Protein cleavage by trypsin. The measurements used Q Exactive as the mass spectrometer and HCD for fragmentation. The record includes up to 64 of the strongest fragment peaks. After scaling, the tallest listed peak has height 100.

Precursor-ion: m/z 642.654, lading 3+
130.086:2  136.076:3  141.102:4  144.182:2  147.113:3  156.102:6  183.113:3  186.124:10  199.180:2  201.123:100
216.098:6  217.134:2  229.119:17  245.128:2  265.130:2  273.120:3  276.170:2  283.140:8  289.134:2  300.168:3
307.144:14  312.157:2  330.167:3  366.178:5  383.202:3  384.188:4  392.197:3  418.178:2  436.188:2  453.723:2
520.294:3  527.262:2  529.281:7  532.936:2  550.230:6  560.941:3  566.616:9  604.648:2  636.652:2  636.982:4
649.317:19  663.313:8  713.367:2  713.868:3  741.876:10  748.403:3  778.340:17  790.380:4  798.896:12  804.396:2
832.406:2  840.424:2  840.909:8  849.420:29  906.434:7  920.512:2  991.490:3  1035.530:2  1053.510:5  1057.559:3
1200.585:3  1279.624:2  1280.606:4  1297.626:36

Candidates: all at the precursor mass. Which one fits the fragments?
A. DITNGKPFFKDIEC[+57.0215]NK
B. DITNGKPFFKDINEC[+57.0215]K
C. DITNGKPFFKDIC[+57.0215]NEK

(B)
For the b and y ions, the match counts are 17 for A, 19 for B and 17 for C.

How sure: 0.99
Explained peaks: {"130.086": "y1-NH3", "147.113": "y1", "186.124": "internal GK", "201.123": "a2", "216.098": "internal TN", "217.134": "internal PF-CO", "229.119": "b2", "245.128": "internal PF", "273.120": "internal TNG", "276.170": "internal FK", "289.134": "y2-H2O", "300.168": "internal NGK", "307.144": "y2", "312.157": "b3-H2O", "330.167": "b3", "392.197": "internal PFF", "418.178": "y3-H2O", "436.188": "y3", "453.723": "y7(2+)", "520.294": "internal KPFF", "527.262": "y8(2+)", "532.936": "y13(3+)", "550.230": "y4", "566.616": "y14(3+)", "636.652": "prec-H2O(3+)", "636.982": "prec-NH3(3+)", "649.317": "y10(2+)", "663.313": "y5", "713.367": "y11(2+)", "713.868": "y11(2+) M+1", "741.876": "y12(2+)", "748.403": "internal PFFKDI", "778.340": "y6", "790.380": "y13-NH3(2+)", "798.896": "y13(2+)", "840.424": "y14-H2O(2+)", "840.909": "y14-NH3(2+)", "849.420": "y14(2+)", "906.434": "y7", "1053.510": "y8", "1200.585": "y9", "1279.624": "y10-H2O", "1280.606": "y10-NH3", "1297.626": "y10"}